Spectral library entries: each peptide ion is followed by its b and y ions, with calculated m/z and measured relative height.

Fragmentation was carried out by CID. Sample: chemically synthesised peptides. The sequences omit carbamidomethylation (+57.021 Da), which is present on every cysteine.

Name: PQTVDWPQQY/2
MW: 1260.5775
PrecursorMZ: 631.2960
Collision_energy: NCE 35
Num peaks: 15
182.0812 3 y1
226.1186 1 b2
310.1397 7 y2
327.1663 2 b3
426.2347 5 b4
438.1983 2 y3
535.2511 96 y4
541.2617 27 b5
721.3304 11 y5
727.3409 100 b6
824.3937 2 b7
836.3574 6 y6
935.4258 3 y7
952.4523 13 b8
1080.5109 17 b9

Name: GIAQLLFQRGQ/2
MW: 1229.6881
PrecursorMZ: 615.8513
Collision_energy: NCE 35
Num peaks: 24
204.0979 8 y2
242.1499 4 b3
318.1666 1 y5++
360.1990 37 y3
370.2085 9 b4
374.7086 2 y6++
431.2507 4 y7++
483.2926 28 b5
488.2576 42 y4
495.2800 16 y8++
514.3060 14 b9++
530.7985 42 y9++
542.8167 27 b10++
587.3406 72 y10++
596.3766 47 b6
635.3260 100 y5
743.4450 32 b7
748.4100 54 y6
861.4941 24 y7
871.5036 26 b8
989.5527 4 y8
1027.6047 40 b9
1060.5898 3 y9
1084.6262 16 b10

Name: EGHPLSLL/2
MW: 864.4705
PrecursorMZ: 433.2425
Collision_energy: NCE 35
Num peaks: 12
132.1019 44 y1
187.0713 1 b2
245.1860 27 y2
324.1302 9 b3
332.2180 12 y3
367.6952 35 b7++
368.7213 5 y7++
534.2671 13 b5
542.3548 9 y5
621.2991 17 b6
734.3832 100 b7
736.4352 9 y7

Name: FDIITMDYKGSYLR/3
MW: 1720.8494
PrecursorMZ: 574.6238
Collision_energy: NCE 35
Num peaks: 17
175.1190 1 y1
263.1026 10 b2
376.1867 9 b3
443.7427 13 y7++
489.2708 5 b4
501.2562 4 y8++
538.2984 1 y4
566.7764 5 y9++
590.3184 1 b5
592.7864 2 b10++
595.3198 4 y5
617.3002 40 y10++
673.8423 75 y11++
721.3589 3 b6
730.3843 100 y12++
787.8978 16 y13++
836.3859 2 b7

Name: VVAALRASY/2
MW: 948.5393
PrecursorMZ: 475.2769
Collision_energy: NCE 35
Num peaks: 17
182.0812 10 y1
199.1441 30 b2
269.1132 4 y2
270.1812 10 b3
340.1503 3 y3
341.2183 9 b4
376.2085 7 y7++
384.7400 9 b8++
454.3024 6 b5
496.2514 11 y4
609.3355 19 y5
610.4035 10 b6
680.3726 15 y6
681.4406 10 b7
751.4097 100 y7
768.4727 21 b8
850.4781 2 y8

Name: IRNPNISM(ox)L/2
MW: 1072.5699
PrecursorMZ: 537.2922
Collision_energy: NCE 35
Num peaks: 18
270.1924 11 b2
279.1373 17 y2
354.7112 1 b6++
366.1693 62 y3
384.2354 14 b3
398.2272 3 b7++
471.7449 59 b8++
479.2534 10 y4
480.7502 12 y8++
481.2881 4 b4
593.2963 2 y5
595.3311 11 b5
690.3491 13 y6
708.4152 100 b6
795.4471 33 b7
804.3920 16 y7
942.4825 7 b8
960.4931 1 y8

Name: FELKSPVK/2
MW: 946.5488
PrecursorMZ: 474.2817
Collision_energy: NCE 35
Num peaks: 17
147.1128 5 y1
246.1812 1 y2
259.6523 1 b4++
277.1183 50 b2
336.2262 12 y6++
343.2340 6 y3
351.6947 2 b6++
390.2024 6 b3
401.2289 7 b7++
430.2660 23 y4
518.2973 4 b4
558.3610 21 y5
605.3293 4 b5
671.4450 100 y6
702.3821 1 b6
800.4876 6 y7
801.4505 30 b7

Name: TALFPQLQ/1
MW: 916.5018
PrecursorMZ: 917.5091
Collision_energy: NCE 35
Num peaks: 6
433.2445 1 b4
485.2718 100 y4
632.3402 22 y5
658.3559 7 b6
745.4243 12 y6
771.4399 44 b7

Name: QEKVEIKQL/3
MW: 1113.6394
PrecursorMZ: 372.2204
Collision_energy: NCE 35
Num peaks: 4
388.2554 50 y3
492.2797 50 b8++
493.7977 25 y8++
501.3395 100 y4

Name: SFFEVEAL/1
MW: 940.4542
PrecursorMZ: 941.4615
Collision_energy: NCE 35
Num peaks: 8
382.1761 1 b3
431.2500 3 y4
511.2187 11 b4
560.2926 2 y5
610.2871 26 b5
707.3610 6 y6
739.3297 43 b6
810.3668 100 b7

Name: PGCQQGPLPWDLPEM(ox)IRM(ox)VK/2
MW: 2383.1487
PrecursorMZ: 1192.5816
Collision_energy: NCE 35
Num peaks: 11
838.3876 19 b8
907.4706 12 y15++
971.4999 19 y16++
1035.5326 19 y8
1119.5288 38 b19++
1121.5197 12 b10
1144.0552 6 y19++
1148.6166 81 y9
1236.5466 100 b11
1349.6307 12 b12
1546.7756 19 y12

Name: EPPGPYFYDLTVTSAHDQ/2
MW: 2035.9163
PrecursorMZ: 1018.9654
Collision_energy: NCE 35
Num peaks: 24
399.1623 7 y3
470.1994 4 y4
557.2314 18 y5
641.2930 4 b6
658.2791 57 y6
698.8226 1 y12++
757.3475 24 y7
828.8807 16 y14++
858.3952 33 y8
888.4174 3 b16++
905.9178 100 y16++
945.9308 3 b17++
951.4247 1 b8
954.4442 7 y17++
971.4792 12 y9
1066.4517 1 b9
1086.5062 27 y10
1179.5356 1 b10
1249.5696 29 y11
1379.6519 4 b12
1396.6379 21 y12
1656.7540 2 y14
1713.7755 1 y15
1810.8282 4 y16